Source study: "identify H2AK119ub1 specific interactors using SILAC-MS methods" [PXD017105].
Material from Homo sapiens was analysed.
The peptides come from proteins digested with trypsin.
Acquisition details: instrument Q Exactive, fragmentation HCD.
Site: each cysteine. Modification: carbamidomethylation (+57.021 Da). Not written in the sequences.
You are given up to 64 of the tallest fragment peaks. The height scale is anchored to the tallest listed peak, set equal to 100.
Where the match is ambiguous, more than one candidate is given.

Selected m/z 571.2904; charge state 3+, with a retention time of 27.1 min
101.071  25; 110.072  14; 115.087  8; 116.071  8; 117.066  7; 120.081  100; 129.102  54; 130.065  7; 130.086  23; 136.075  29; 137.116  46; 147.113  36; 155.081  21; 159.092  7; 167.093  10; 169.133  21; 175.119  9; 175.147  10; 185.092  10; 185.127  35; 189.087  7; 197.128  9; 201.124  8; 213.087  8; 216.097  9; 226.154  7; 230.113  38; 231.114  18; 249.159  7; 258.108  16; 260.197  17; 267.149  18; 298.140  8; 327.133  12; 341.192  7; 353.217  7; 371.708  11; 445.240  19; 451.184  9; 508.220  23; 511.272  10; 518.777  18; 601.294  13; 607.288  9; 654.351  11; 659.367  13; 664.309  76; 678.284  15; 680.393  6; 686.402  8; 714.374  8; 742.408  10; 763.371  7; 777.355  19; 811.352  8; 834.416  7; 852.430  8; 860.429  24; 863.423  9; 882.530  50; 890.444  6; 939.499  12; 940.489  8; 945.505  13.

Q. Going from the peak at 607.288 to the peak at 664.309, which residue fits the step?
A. Taking the difference yields 57.021, in agreement with glycine (G), residue mass 57.021.

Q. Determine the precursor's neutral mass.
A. In daltons, 1710.849, from (m/z − 1.00728) × 3.

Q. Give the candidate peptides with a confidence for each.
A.
1. GSQTNLK[Label:13C(6)15N(2)]DPVGVYCR[Label:13C(6)15N(4)] (99%)

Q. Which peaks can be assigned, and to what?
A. imm(Q) (101.07) | a2 (117.07) | imm(Y) (136.08) | y1 (185.13) | int(PVGV) (353.22) | y3 (508.22) | b6 (601.29) | y4 (607.29) | y5 (664.31) | y6 (763.37) | b8-H2O (834.42) | b8 (852.43) | y7 (860.43)